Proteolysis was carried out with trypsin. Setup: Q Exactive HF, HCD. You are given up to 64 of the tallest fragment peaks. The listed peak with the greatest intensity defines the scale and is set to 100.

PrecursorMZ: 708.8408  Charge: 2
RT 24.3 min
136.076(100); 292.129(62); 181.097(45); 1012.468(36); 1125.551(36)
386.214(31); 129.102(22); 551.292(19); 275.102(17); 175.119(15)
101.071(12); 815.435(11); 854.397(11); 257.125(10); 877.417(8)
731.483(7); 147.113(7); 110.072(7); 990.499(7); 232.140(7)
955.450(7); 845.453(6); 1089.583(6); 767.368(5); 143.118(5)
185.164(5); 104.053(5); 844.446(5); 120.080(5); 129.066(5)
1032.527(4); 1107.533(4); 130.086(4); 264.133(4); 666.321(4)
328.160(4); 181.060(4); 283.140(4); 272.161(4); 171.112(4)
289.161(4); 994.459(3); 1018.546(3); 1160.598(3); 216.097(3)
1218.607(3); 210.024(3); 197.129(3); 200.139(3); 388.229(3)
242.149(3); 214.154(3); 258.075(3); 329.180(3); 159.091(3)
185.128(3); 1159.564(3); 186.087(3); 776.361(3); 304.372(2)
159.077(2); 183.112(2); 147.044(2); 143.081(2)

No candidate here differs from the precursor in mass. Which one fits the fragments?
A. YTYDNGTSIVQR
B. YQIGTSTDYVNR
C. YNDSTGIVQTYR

B, YQIGTSTDYVNR. Matched b and y ions stand at 1 for A, 11 for B and 1 for C.

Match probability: 99%
Fragment annotation: 136.08 -> immonium Y, 292.13 -> b(2), 1012.47 -> y(9), 1125.55 -> y(10), 551.29 -> y(4), 275.10 -> b(2)-NH3, 175.12 -> y(1), 101.07 -> immonium Q, 854.40 -> y(7), 955.45 -> y(8), 767.37 -> y(6), 143.12 -> internal-IG-CO, 1107.53 -> y(10)-H2O, 264.13 -> a(2), 666.32 -> y(5), 272.16 -> internal-IGT, 171.11 -> internal-IG, 289.16 -> y(2), 994.46 -> y(9)-H2O, 388.23 -> y(3), 242.15 -> internal-QI, 214.15 -> internal-QI-CO, 159.08 -> internal-GT
Likely also present: KAEVLTFQDPGGR [z=2] - 200.14 -> b(2), 232.14 -> y(2), 329.18 -> b(3), 386.21 -> y(4), 877.42 -> y(8), 990.50 -> y(9), 1032.53 -> b(9), 1218.61 -> y(11)